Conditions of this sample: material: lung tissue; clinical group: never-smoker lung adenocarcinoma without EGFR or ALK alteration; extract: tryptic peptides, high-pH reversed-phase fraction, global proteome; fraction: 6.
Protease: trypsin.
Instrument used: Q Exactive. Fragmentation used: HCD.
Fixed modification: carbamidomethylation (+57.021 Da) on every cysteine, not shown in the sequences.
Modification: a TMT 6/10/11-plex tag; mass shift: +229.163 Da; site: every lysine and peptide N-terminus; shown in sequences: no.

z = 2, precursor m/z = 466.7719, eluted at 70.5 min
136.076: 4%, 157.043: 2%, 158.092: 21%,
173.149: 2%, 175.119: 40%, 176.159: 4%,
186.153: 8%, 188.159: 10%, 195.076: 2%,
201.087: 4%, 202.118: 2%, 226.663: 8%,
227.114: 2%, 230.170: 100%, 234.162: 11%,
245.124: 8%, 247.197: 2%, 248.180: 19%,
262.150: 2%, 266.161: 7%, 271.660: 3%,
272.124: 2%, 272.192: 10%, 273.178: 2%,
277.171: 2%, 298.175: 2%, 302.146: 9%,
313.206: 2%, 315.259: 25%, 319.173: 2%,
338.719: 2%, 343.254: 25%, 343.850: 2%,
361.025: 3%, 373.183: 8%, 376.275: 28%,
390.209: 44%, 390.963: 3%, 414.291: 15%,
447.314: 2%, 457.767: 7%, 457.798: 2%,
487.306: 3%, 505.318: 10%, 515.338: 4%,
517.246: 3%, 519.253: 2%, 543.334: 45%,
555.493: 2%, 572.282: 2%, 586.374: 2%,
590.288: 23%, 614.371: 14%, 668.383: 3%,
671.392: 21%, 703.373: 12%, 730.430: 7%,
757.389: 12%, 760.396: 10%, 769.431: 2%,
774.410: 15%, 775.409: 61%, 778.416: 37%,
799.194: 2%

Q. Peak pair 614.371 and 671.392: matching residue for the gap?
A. Peak-to-peak difference 57.021; matches glycine (G), residue mass 57.021.

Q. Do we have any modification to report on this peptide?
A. No modifications to list.

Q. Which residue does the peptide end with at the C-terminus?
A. The residue is arginine (R).

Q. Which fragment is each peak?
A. y1 (175.119), y2 (262.150), y3 (319.173), y4 (390.209), y5 (519.253), y6 (590.288), b1 (343.254), b2 (414.291), b3 (543.334), b4 (614.371), b5 (671.392), y1-NH3 (158.092), y2-NH3 (245.124), y3-NH3 (302.146), y4-NH3 (373.183), y6-H2O (572.282), a1 (315.259), a3 (515.338), a4 (586.374), prec-H2O 2+ (457.767), int AE (201.087), int AEA (272.124), cleaved tag (230.170)

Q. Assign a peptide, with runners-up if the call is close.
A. IAEAGSR [very strong]

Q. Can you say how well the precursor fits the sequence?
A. Using the theoretical m/z of 466.7718, one obtains an error of +0.3 ppm.

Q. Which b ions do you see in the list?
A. b1, b2, b3, b4 and b5.

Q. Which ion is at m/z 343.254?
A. m/z 343.254 = b1; the first residue (I), charge 1+.

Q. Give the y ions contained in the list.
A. y1, y2, y3, y4, y5 and y6.